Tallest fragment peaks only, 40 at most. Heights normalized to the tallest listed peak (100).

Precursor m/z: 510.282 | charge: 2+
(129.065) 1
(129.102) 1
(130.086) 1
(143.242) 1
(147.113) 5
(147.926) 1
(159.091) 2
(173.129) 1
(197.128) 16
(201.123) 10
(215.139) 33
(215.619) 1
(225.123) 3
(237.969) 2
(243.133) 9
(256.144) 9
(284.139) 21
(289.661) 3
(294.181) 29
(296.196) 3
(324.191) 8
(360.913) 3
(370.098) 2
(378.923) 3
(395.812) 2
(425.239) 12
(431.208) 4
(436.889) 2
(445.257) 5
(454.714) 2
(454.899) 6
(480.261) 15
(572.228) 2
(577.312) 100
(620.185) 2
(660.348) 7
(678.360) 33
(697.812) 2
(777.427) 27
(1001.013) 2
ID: ELVTPWFK
Est. probability: 99%
Modified residues: none | Calculated monoisotopic mass: 1018.5488 Da | Intensity explained: 84% | Bonds covered: 6 of 7 | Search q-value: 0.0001 | Precursor neutral mass: 1018.549 Da | Order taken from the database: E1-L2
Peak labels:
577.312,y4
215.139,a2
678.360,y5
294.181,y2
777.427,y6
284.139,internal-PW
480.261,y3
425.239,b4-18
201.123,internal-VT
256.144,internal-PW-28
243.133,b2
324.191,b3-18
660.348,y5-18
147.113,y1
431.208,internal-PWF
225.123,b2-18
159.091,W immonium
130.086,y1-17
173.129,internal-VT-28
129.102,y1-18

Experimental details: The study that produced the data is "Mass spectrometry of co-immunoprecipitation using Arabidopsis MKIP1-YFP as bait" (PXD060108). The sample was prepared from Arabidopsis thaliana. Recorded for this sample: strain: Col-0; extract: anti-YFP co-immunoprecipitate. Peptides were generated by digestion with trypsin. Instrument: Q Exactive. Peaks come from MaxQuant's processed lists, in which most multiply charged fragments are given as 1+.